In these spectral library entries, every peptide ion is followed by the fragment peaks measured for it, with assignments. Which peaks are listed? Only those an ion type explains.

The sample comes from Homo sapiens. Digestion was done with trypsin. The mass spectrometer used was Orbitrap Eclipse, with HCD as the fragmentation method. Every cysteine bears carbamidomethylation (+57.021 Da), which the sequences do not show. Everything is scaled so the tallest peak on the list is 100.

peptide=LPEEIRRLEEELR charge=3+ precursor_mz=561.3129
BEGIN PEAKS
[175.119, 15] [y_1]
[227.102, 8] [internal PE]
[288.203, 84] [y_2]
[417.250, 8] [y_3]
[448.255, 19] [y_10+++]
[491.268, 12] [y_11+++]
[523.617, 88] [y_12+++]
[523.952, 100] [y_12+++ M+1]
[546.286, 10] [y_4]
[555.312, 23] [precursor-H2O+++]
[555.639, 47] [precursor-NH3+++]
[568.824, 15] [b_9++]
[607.359, 11] [y_9++]
[633.343, 17] [b_10++]
[663.365, 12] [y_10-NH3++]
[697.866, 95] [b_11++]
[727.882, 34] [y_11-NH3++]
[754.413, 10] [b_12++]
[776.411, 42] [y_12-NH3++]
[776.910, 44] [y_12-NH3++ M+1]
[784.924, 38] [y_12++]
END PEAKS
Reliability: near certain

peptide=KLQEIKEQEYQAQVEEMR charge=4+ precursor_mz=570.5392
BEGIN PEAKS
[136.075, 23] [Y immonium]
[175.119, 12] [y_1]
[242.185, 9] [b_2]
[306.158, 24] [y_2]
[353.217, 11] [b_3-NH3]
[370.245, 10] [b_3]
[435.202, 36] [y_3]
[563.810, 19] [b_9++]
[564.244, 76] [y_4]
[612.373, 38] [b_5]
[645.343, 24] [b_10++]
[663.313, 100] [y_5]
[709.369, 32] [b_11++]
[744.894, 25] [b_12++]
[774.351, 25] [y_6-NH3]
[791.374, 17] [y_6]
[800.412, 12] [b_13-NH3++]
[862.399, 11] [y_7]
END PEAKS
Reliability: near certain

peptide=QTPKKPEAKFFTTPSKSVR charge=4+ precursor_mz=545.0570
BEGIN PEAKS
[175.119, 11] [y_1]
[202.118, 9] [a_2]
[212.102, 11] [b_2-H2O]
[230.113, 9] [b_2]
[337.203, 42] [y_6++]
[361.220, 10] [y_3]
[456.923, 11] [y_12+++]
[487.780, 10] [y_17++++]
[488.032, 9] [y_17++++ M+1]
[532.292, 13] [y_14+++]
[540.553, 36] [precursor-H2O++++]
[540.803, 98] [precursor-NH3++++]
[541.054, 100] [precursor-NH3++++ M+1]
[574.990, 10] [y_15+++]
[576.343, 15] [y_5]
[585.322, 18] [y_10++]
[650.041, 36] [y_17+++]
[673.400, 60] [y_6]
[684.882, 11] [y_12++]
[693.374, 12] [b_12-H2O++]
[743.906, 8] [b_13-H2O++]
[774.450, 8] [y_7]
[797.933, 18] [y_14++]
[798.434, 22] [y_14++ M+1]
[861.985, 9] [y_15++]
[875.490, 11] [y_8]
END PEAKS
Reliability: near certain